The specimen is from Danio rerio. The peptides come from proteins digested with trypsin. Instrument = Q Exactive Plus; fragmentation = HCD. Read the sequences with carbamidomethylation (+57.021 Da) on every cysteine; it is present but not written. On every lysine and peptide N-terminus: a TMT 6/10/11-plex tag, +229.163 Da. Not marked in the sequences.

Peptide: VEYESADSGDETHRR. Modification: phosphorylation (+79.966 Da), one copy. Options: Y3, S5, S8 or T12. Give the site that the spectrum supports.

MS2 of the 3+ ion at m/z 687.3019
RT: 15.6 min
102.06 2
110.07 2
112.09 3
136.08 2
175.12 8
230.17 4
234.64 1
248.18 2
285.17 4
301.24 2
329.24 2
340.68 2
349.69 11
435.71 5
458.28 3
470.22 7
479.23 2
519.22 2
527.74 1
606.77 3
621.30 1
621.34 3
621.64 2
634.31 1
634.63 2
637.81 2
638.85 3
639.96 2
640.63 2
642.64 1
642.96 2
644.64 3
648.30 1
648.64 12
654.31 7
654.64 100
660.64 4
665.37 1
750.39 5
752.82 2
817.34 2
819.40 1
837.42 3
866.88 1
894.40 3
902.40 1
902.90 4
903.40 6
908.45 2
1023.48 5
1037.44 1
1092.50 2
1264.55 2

Looking at b5 at 837.42, b6 at 908.45 and b7 at 1023.48, the match is with S8, not with S5. Supporting ion data: y4++ at 285.17, y5++ at 349.69 and y7++ at 435.71. Fit: S8, not T12. There is a fit between b4 at 750.39, b5 at 837.42 and b7 at 1023.48 and S8, and none between b4 at 750.39, b5 at 837.42 and b7 at 1023.48 and Y3. The modification lies on S8, hence VEYESADS[Phospho]GDETHRR.

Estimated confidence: 99%
Peak assignments: 175.12 y1, 234.64 y3++, 285.17 y4++, 349.69 y5++, 435.71 y7++, 329.24 b1, 458.28 b2, 621.34 b3, 750.39 b4, 837.42 b5, 908.45 b6, 1023.48 b7, 340.68 y5-H2O++, 470.22 y8-H3PO4++, 527.74 y9-H3PO4++, 606.77 y11-H3PO4++, 752.82 y13-H3PO4++, 817.34 y14-H3PO4++, 819.40 b5-H2O, 1092.50 b8-H3PO4, 1264.55 b10-H3PO4, 894.40 b14-H3PO4++, 301.24 a1, 654.64 precursor-H3PO4+++, 102.06 imm. E, 110.07 imm. H, 112.09 imm. R-NH3, 136.08 imm. Y, 230.17 intact tag